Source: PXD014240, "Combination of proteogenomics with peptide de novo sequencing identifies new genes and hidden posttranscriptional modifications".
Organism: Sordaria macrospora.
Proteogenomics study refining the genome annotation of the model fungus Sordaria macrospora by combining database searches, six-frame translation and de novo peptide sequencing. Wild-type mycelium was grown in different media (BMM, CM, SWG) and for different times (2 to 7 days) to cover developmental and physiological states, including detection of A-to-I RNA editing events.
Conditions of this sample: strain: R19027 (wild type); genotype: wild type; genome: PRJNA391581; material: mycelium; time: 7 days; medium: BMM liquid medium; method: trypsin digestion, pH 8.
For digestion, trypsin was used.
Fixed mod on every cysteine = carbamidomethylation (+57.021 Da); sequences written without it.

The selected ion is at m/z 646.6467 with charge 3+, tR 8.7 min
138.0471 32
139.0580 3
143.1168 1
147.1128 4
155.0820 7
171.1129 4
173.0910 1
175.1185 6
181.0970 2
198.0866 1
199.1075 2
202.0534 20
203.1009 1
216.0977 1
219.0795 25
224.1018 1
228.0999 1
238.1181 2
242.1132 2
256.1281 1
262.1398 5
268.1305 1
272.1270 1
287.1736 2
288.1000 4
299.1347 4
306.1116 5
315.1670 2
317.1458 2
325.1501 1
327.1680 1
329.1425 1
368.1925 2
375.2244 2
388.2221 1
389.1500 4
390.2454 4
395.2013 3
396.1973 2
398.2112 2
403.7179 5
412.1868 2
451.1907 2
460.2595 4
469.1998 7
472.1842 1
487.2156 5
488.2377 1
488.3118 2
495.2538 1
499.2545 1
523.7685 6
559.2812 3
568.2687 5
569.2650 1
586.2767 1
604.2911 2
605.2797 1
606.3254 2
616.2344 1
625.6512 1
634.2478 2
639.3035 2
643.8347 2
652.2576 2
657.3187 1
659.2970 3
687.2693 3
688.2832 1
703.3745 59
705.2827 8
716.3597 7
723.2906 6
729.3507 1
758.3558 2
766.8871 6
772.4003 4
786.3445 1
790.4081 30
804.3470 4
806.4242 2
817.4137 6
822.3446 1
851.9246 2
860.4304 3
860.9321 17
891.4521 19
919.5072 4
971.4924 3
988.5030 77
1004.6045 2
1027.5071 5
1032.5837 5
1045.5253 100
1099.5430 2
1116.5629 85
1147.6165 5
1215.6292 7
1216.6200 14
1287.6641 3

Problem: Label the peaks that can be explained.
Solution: 143.1168 AV-CO internal; 155.0820 b2-CH4SO; 171.1129 AV internal; 175.1185 y1; 181.0970 PT-H2O internal; 198.0866 GSA-H2O internal; 199.1075 PT internal; 203.1009 TT internal; 216.0977 GSA internal; 219.0795 b2; 238.1181 GPT-H2O internal; 242.1132 b3-CH4SO; 256.1281 GPT internal; 288.1000 b3-H2O; 306.1116 b3; 315.1670 GSAV internal; 317.1458 TGSA internal; 327.1680 AGPT internal; 389.1500 b4-H2O; 390.2454 y3; 606.3254 y5; 634.2478 b7-H2O; 643.8347 y13²⁺; 652.2576 b7; 659.2970 b8-CH4SO; 703.3745 y6; 705.2827 b8-H2O; 723.2906 b8; 772.4003 y7-H2O; 790.4081 y7; 804.3470 b9-H2O; 860.4304 y18²⁺; 891.4521 y8; 988.5030 y9; 1027.5071 y10-H2O; 1045.5253 y10; 1099.5430 y11-NH3; 1116.5629 y11; 1215.6292 y12

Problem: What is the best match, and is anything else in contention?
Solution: AM[+15.9949]STTGSAVAGPTSPSESKR, 0.99

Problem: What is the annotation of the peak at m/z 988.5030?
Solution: The ion y9 accounts for m/z 988.5030: the last 9 residues (PTSPSESKR), charge 1+.

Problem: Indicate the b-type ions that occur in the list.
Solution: b2, b3, b7 and b8.